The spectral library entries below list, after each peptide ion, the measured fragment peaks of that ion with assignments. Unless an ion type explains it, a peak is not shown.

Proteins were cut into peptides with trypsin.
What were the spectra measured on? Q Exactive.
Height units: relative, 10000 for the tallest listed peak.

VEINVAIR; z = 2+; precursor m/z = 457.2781
• 102.055(1699) imm. E
• 112.087(174) imm. R-NH3
• 158.093(654) y1-NH3
• 175.119(3679) y1
• 186.124(526) int. NV-CO
• 201.123(7197) a2
• 211.107(148) b2-H2O
• 214.118(842) int. NV
• 215.139(576) int. EI-CO
• 225.123(305) int. EI-H2O
• 228.135(1606) int. IN
• 229.118(4487) b2
• 243.133(117) int. EI
• 271.176(772) y2-NH3
• 285.156(763) int. NVA
• 288.204(839) y2
• 327.202(804) int. INV
• 339.165(517) int. EIN-H2O
• 342.213(916) y3-NH3
• 357.177(360) int. EIN
• 359.240(2397) y3
• 398.241(903) int. INVA
• 441.282(211) y4-NH3
• 572.352(6572) y5
• 668.410(233) y6-NH3
• 685.436(10000) y6
• 796.464(822) y7-H2O
• 814.480(4504) y7
Est. probability: 99%

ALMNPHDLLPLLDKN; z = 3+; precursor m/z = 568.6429
• 104.053(1621) imm. M
• 110.071(2739) imm. H
• 133.060(292) y1
• 157.133(10000) a2
• 185.128(1981) b2
• 244.129(3142) y2-NH3
• 261.154(4663) y2
• 324.226(433) int. LLP
• 350.145(2186) int. PHD
• 357.211(428) int. LDK
• 376.181(1045) y3
• 439.253(1658) int. DLLP
• 463.226(356) int. PHDL
• 479.258(388) int. HDLL
• 489.264(1482) y4
• 576.311(678) int. PHDLL
• 602.342(467) y5
• 699.400(2310) y6
• 779.351(955) b7
Est. probability: 99%

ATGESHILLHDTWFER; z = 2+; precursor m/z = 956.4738
• 175.119(831) y1
• 223.156(341) int. HI-CO
• 225.098(234) int. SH
• 251.151(197) int. HI
• 288.134(177) int. TW
• 304.164(196) y2
• 338.184(332) int. SHI
• 411.165(253) int. GESH
• 451.232(178) y3
• 555.253(1541) a6
• 565.240(1057) b6-H2O
• 583.247(2156) b6
• 668.338(1797) a7
• 696.333(2163) b7
• 733.882(342) y11²⁺
• 738.357(5239) y5
• 791.406(301) b8-H2O
• 809.415(1786) b8
• 853.383(2134) y6
• 922.502(842) b9
• 990.445(4436) y7
• 1103.526(4197) y8
• 1216.611(10000) y9
• 1329.704(3730) y10
• 1911.935(5410) precursor
Est. probability: 99%

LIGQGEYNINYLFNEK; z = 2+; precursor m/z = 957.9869
• 101.071(1232) imm. Q
• 120.081(1851) imm. F
• 129.103(1319) y1-H2O
• 136.076(3707) imm. Y
• 147.113(1186) y1
• 199.181(10000) a2
• 227.175(5165) b2
• 258.144(1053) y2-H2O
• 276.157(1418) y2
• 373.171(897) y3-NH3
• 390.198(5708) y3
• 537.265(5610) y4
• 650.348(2618) y5
• 813.402(1902) y6
• 927.447(3331) y7
• 1154.565(1799) y9
Est. probability: 99%